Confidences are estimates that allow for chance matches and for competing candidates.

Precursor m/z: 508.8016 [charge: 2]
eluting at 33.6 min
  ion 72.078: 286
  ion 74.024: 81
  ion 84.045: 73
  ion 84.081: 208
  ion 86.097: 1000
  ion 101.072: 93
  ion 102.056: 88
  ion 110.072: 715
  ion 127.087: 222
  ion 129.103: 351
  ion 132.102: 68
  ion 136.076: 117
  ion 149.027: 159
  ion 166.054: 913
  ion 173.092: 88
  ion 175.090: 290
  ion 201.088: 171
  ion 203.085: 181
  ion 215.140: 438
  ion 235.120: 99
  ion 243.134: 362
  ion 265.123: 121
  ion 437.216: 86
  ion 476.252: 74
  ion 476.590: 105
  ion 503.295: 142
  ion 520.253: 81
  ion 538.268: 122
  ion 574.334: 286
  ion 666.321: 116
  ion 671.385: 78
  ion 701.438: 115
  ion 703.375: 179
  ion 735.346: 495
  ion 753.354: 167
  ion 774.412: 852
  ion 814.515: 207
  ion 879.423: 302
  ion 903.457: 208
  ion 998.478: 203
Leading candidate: AMINKLKQA
Chance of being right: 90%
Mods: none; Precursor mass error: +3.7 ppm; Share of listed intensity explained: 24%; Bonds covered: 3 of 8; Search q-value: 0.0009; From protein: Cullin-2 (CUL2, Q13617); Protein positions: 456-464; Taxon: Homo sapiens; Neutral mass: 1015.589 Da; Order not fixed by the main ion series: A1-M2, N4-L6, K7-A9
Peak assignments:
701.44,y6
814.52,y7 +I
203.09,b2 +AM
671.39,b6
201.09,y2-NH3
175.09,a2
84.05,Imm-Q-NH3
84.08,Imm-K-NH3
86.10,Imm-L/I
101.07,Imm-Q

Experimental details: The sample material stems from Homo sapiens. Enzyme field: none; sample not digested. The data come from orbitrap.